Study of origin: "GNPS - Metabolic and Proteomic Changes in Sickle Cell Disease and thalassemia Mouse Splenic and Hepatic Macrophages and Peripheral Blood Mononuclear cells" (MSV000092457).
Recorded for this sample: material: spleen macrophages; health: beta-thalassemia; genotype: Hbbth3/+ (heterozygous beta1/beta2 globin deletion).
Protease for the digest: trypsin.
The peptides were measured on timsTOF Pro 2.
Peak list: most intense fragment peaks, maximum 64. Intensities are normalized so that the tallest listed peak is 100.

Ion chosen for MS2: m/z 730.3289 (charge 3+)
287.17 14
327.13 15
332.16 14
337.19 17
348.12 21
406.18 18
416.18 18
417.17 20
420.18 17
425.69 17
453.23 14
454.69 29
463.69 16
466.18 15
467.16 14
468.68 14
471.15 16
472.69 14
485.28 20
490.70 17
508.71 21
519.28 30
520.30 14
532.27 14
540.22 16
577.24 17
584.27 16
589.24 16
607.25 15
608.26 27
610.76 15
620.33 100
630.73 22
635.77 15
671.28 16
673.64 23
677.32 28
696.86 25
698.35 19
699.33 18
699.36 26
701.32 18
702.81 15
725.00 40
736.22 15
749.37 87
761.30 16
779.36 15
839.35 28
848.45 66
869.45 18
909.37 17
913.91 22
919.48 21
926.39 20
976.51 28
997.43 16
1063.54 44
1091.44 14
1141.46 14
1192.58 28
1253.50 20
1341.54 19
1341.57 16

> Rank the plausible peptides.
1. GIGHEESESAESGAVETTKDR: confident

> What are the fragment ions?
[(519.28, "y4+"), (620.33, "y5+"), (749.37, "y6+"), (848.45, "y7+"), (919.48, "y8+"), (976.51, "y9+"), (1063.54, "y10+"), (532.27, "y10++"), (1192.58, "y11+"), (673.64, "y19+++"), (839.35, "b8+"), (420.18, "b8++"), (926.39, "b9+"), (463.69, "b9++"), (997.43, "b10+"), (607.25, "b12++"), (635.77, "b13++"), (1341.57, "b14+"), (671.28, "b14++"), (454.69, "b9-H2O++")]